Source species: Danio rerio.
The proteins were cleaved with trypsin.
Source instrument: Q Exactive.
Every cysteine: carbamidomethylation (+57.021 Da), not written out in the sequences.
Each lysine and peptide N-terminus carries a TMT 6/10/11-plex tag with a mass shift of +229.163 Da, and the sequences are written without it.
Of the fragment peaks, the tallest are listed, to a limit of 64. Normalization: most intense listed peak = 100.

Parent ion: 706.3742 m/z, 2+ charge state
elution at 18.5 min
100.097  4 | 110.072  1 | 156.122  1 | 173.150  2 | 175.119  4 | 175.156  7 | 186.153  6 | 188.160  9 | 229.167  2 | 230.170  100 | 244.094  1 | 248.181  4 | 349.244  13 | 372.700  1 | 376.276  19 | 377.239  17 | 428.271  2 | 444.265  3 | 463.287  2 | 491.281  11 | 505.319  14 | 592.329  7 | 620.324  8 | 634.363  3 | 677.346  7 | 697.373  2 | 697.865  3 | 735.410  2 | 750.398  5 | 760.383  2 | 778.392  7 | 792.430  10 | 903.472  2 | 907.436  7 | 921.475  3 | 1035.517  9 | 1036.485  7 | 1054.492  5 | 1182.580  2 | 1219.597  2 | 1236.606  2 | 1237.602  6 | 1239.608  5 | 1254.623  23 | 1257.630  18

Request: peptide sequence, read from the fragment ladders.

The precursor at m/z 706.3742, charge 2+, has a neutral mass of 1410.734 Da.

Reading from the C-terminal end, the y series starts at water plus a proton (19.018):
y1 376.276: +357.258 = K(+229.16)
y2 505.319: +129.043 = E
y3 634.363: +129.044 = E
y4 735.410: +101.047 = T
y5 792.430: +57.020 = G
y6 921.475: +129.045 = E
y7 1035.517: +114.042 = N
Difference between MH+ and the last y ion: 376.22 = F with the terminal +229.16

b ladder from the N-terminus, baseline proton = 1.007:
b1 377.239: +376.232 = F with the terminal +229.16
b2 491.281: +114.042 = N
b3 620.324: +129.043 = E
b4 677.346: +57.022 = G
b5 778.392: +101.046 = T
b6 907.436: +129.044 = E
b7 1036.485: +129.049 = E
Subtracting water and the last b ion from MH+: 357.25 = K(+229.16)

The matched sequence, FNEGTEEK, has a theoretical mass of 1410.740 Da.

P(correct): 99%
Annotated peaks:
cleaved tag: 230.170
internal NE: 244.094
a1: 349.244
y1: 376.276
b1: 377.239
a2: 463.287
b2: 491.281
y2: 505.319
a3: 592.329
b3: 620.324
y3: 634.363
b4: 677.346
precursor-H2O 2+: 697.373
precursor-NH3 2+: 697.865
y4: 735.410
a5: 750.398
b5-H2O: 760.383
b5: 778.392
y5: 792.430
b6: 907.436
y6: 921.475
y7: 1035.517
b7: 1036.485